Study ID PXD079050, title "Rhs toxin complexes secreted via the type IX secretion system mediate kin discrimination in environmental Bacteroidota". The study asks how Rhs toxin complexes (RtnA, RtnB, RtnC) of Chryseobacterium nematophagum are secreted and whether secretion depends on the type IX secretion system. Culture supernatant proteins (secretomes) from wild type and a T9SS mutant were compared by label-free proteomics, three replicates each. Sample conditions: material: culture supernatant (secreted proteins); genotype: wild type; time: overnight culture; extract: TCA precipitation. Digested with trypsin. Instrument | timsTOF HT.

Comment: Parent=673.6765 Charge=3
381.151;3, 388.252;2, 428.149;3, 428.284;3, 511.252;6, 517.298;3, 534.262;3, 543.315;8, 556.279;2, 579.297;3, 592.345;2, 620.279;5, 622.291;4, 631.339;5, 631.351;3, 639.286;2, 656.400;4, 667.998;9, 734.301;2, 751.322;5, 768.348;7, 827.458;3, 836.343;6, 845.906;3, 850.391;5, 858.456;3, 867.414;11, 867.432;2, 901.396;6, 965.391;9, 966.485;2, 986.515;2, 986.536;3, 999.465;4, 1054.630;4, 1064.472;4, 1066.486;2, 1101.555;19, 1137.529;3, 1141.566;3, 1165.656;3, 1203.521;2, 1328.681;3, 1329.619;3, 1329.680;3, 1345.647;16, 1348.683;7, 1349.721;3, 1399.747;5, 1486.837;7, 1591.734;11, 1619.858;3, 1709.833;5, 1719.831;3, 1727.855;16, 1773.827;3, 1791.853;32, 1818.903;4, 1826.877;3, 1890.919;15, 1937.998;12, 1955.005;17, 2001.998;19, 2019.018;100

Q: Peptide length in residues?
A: 17 amino acid residues.

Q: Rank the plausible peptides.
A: KVTVDINGKVETDM[+15.9949]YYK
Reliability: 99%

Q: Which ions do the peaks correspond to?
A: y_4 (620.279), y_6 (836.343), y_7 (965.391), y_8 (1064.472), y_13 (1591.734), y_14^2+ (845.906), y_15 (1791.853), y_16 (1890.919), b_4 (428.284), b_5 (543.315), b_6 (656.400), b_8 (827.458), b_10 (1054.630), b_11^2+ (592.345), b_13 (1399.747), b_15 (1709.833), y_4-64 (556.279), y_7-64 (901.396), y_15-64 (1727.855), y_15-18 (1773.827), b_11-18 (1165.656), precursor-17^3+ (667.998), precursor (2019.018)

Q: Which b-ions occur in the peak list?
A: b4, b5, b6, b8, b10, b11, b13 and b15.

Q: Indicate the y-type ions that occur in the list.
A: y4, y6, y7, y8, y13, y14, y15 and y16.

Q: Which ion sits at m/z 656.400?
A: Assignment for m/z 656.400: b_6, i.e. the first 6 residues (KVTVDI), charge 1+.